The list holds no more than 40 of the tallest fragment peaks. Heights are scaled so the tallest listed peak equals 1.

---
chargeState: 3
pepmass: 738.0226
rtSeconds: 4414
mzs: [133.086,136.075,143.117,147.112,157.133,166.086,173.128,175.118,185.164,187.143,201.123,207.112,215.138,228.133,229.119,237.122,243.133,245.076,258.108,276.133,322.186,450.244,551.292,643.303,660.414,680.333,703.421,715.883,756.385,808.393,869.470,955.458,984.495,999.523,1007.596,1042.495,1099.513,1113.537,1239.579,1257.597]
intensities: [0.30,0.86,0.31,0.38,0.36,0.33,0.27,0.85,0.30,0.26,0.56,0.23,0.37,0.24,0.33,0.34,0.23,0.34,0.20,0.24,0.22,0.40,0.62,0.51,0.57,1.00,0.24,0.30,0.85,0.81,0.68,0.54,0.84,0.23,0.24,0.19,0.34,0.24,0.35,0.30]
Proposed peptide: DRIEELIDEGSFQETGAFR
Confidence in the match: confident, 99%
Molecular formula: C95H146N26O35; Matched intensity: 66%; Bond coverage: 13 of 18; Measured neutral mass: 2211.046 Da; Stretches of unproven order: D1-E5, G16-A17
Annotation: 680.333 (y6); 175.118 (y1); 756.385 (b6); 984.495 (b8); 808.393 (y7); 869.470 (b7); 551.292 (y5); 201.123 (internal ID-CO); 955.458 (y8); 643.303 (b5); 450.244 (y4); 215.138 (internal IE-CO); 1239.579 (b11-H2O); 1099.513 (y10); 245.076 (internal DE); 229.119 (internal ID); 1257.597 (b11); 1113.537 (b9); 276.133 (internal FQ); 243.133 (internal IE); 322.186 (y2); 258.108 (internal QE); 1042.495 (y9)

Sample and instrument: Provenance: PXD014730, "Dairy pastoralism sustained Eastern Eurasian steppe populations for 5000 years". Ancient dental calculus from individuals at archaeological sites in the Eastern Eurasian steppe was analysed by shotgun proteomics to detect dietary milk proteins. The aim was to date the onset of ruminant and horse dairying across about 5000 years. Recorded for this sample: organism: Homo sapiens (ancient); material: dental calculus; extract: demineralized, SP3 protein extraction. Protein digestion was performed with trypsin. Analysis was carried out on Q Exactive.